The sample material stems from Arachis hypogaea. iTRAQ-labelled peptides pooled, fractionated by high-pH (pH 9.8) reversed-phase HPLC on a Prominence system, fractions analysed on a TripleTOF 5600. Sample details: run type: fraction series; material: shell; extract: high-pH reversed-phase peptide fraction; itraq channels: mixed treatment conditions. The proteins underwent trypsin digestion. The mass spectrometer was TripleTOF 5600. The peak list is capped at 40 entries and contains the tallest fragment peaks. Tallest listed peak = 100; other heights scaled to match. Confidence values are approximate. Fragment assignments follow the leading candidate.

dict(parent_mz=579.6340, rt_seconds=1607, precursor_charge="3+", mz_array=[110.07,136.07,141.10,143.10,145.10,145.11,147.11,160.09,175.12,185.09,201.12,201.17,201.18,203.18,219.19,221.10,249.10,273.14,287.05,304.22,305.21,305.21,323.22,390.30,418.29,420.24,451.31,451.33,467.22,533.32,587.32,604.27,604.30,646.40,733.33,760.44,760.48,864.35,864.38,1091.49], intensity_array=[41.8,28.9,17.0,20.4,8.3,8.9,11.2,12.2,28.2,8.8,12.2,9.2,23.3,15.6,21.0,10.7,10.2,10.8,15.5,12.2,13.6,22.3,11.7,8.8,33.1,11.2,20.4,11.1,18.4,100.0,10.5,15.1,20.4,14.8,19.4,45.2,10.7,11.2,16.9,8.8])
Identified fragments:
mz,ion
175.12,y1
467.22,y3
604.27,y4
733.33,y5
864.38,y6
1091.49,y8
418.29,b1
533.32,b2
646.40,b3
760.44,b4
390.30,a1
110.07,imm(H)
136.07,imm(Y)
305.21,cleaved tag
Top candidate: (+304.21)-LDLNLMEHYER, probability 0.99
Elemental formula: C69[13C]7H121N20[15N]O23S
Bond coverage: 9 of 10
Observed mass: 1735.880 Da
Residues whose order the peaks leave open: Y9-E10